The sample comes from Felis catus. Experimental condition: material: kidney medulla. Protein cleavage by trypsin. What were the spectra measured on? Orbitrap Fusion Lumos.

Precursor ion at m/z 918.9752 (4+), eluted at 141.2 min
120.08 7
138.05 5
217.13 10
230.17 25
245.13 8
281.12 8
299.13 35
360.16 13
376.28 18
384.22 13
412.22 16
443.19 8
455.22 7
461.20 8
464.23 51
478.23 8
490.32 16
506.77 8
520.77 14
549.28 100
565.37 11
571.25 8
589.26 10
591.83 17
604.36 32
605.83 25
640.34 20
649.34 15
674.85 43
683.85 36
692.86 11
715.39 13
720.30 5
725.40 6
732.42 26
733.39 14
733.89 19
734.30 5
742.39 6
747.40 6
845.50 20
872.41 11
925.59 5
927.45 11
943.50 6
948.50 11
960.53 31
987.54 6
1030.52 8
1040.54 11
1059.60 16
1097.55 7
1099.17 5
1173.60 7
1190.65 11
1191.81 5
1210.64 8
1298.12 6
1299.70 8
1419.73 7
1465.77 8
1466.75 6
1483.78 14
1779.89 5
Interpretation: [+229.1629]-VVHC[+57.0215]SDLGLSSVPSNIPFDTQMVDLQNNK[+229.1629] (prob. 99%)
Modified residues: a TMT 6/10/11-plex tag on the N-terminus, carbamidomethylation on C4 and a TMT 6/10/11-plex tag on K29 | Protein: Asporin (ASPN, A0ABI7X2L0) | Location: 77-105 | Measured neutral mass: 3671.872 Da | Order not fixed by the main ion series: V1-H3, S5-D6, P13-Q21
Ion assignments: 549.28 = b8(2+); 464.23 = b6(2+); 683.85 = b11-18(2+); 299.13 = int. PSN; 604.36 = y3; 960.53 = y6; 732.42 = y4; 230.17 = cleaved tag; 605.83 = b9(2+); 845.50 = y5; 640.34 = b10-18(2+); 733.89 = b12-18(2+) M+1; 376.28 = y1; 490.32 = y2; 412.22 = int. PSNI; 1059.60 = y7; 649.34 = b10(2+); 520.77 = b7(2+); 733.39 = b12-18(2+); 1483.78 = b12; 715.39 = y4-17; 360.16 = int. PFD; 927.45 = b6; 1190.65 = y8; 1040.54 = b7; 565.37 = b3; 692.86 = b11(2+); 589.26 = int. PFDTQ; 217.13 = int. PF-28; 281.12 = int. PSN-18; 1465.77 = b12-18; 461.20 = int. PFDT; 1210.64 = b9; 245.13 = int. PF; 1173.60 = y8-17; 120.08 = immonium F; 455.22 = b6-18(2+); 1097.55 = b8; 725.40 = b4; 742.39 = b12(2+); 943.50 = y6-17; 720.30 = int. PFDTQM